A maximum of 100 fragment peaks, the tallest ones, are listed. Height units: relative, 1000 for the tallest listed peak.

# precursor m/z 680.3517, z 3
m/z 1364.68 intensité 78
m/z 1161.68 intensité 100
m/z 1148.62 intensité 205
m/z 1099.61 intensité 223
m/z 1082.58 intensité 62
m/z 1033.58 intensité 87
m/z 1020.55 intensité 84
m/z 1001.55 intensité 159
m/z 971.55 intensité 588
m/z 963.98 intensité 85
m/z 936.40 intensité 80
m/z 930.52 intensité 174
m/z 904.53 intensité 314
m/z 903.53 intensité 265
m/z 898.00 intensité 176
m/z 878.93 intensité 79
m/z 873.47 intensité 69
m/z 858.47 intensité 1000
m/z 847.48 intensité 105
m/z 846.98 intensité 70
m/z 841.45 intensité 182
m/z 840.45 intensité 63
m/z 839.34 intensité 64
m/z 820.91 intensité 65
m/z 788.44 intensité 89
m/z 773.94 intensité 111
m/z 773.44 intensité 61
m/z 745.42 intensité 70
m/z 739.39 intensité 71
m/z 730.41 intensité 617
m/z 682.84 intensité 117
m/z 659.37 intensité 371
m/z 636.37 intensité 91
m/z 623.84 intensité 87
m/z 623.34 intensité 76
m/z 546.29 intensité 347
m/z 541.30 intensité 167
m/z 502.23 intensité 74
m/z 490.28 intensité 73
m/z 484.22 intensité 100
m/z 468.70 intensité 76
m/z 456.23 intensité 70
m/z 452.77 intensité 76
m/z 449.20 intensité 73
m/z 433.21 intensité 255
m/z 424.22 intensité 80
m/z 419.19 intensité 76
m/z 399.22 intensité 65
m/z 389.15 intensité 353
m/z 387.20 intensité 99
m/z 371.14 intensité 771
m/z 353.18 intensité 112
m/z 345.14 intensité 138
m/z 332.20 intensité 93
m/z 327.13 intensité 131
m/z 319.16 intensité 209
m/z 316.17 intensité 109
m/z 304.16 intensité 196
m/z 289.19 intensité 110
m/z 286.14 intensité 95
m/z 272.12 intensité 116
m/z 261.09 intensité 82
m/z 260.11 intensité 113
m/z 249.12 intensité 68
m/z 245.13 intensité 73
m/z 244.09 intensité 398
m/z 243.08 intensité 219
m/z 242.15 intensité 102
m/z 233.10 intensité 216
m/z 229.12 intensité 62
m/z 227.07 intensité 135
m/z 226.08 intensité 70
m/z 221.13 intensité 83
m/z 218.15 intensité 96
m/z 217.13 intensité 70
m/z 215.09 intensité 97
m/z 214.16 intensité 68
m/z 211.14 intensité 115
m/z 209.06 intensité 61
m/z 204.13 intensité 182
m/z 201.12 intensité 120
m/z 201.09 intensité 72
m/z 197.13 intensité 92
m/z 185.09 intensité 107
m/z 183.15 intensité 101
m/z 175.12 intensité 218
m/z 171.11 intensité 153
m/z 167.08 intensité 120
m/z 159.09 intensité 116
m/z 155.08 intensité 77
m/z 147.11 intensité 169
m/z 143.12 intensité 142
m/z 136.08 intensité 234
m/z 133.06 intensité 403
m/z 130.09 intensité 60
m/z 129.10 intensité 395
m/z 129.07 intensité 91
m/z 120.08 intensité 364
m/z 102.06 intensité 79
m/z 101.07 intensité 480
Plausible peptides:
1. IGLDYLSEQFQANKIN[Deamidated]GK (0.90)
Modifications: deamidation on N16
Formula: C91H143N23O30
Calculated mass: 2038.0371 Da
Share of listed intensity explained: 20%
Bond coverage: 11 of 17
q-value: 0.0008
Protein: Uncharacterized protein LOC116288165 isoform X1 (LOC116288165, A0A6P8HDY0)
Residues: 66-83
Neutral mass: 2038.033 Da
Residues the ladder does not order: I1-G2, L3-D4, S7-E8, A12-I15
Peak assignments:
101.07,Q immonium
102.06,E immonium
120.08,F immonium
129.10,y1-H2O
130.09,y1-NH3
136.08,Y immonium
143.12,a2
147.11,y1
171.11,b2
204.13,y2
319.16,y3
399.22,b4
682.84,y12++
739.39,y13++
745.42,y7
820.91,y14++
873.47,y8
1020.55,y9
1148.62,y10
1364.68,y12

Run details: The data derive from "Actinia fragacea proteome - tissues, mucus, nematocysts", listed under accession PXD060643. The sample analysed here came from Actinia fragacea. Experimental condition: extract: SDT buffer protein extract, trypsin digest. The peptides come from proteins digested with trypsin. Instrument: Q Exactive HF (fragmentation by HCD).